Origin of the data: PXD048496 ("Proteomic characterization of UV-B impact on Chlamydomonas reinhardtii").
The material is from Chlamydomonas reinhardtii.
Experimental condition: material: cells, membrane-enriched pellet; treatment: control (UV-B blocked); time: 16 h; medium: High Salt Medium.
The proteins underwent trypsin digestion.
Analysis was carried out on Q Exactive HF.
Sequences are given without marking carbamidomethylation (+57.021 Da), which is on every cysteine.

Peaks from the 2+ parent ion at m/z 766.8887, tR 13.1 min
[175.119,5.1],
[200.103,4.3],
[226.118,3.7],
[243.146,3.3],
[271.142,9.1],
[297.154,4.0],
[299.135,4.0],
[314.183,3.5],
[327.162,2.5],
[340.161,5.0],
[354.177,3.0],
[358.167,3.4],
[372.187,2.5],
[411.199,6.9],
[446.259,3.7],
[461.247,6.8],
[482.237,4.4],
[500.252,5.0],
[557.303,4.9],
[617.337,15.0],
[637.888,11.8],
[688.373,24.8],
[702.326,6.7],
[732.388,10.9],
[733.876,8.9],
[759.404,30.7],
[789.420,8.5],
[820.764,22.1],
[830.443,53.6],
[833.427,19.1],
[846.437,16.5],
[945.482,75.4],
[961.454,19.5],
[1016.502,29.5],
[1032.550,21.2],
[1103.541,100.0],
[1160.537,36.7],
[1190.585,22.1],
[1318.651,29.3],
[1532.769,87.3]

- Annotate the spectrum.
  {"175.119": "y(1)", "461.247": "y(4)", "617.337": "y(6)", "688.373": "y(7)", "759.404": "y(8)", "830.443": "y(9)", "945.482": "y(10)", "1016.502": "y(11)", "1103.541": "y(12)", "1318.651": "y(15)", "500.252": "y(11)-NH3++", "1532.769": "parent", "200.103": "QA internal", "271.142": "AAAG internal", "372.187": "GVSQ internal"}

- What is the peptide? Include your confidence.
  LTGSASADAAAGVSQAR
ID confidence: 0.98
Other contenders: none

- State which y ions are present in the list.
  y1, y4, y6, y7, y8, y9, y10, y11, y12 and y15.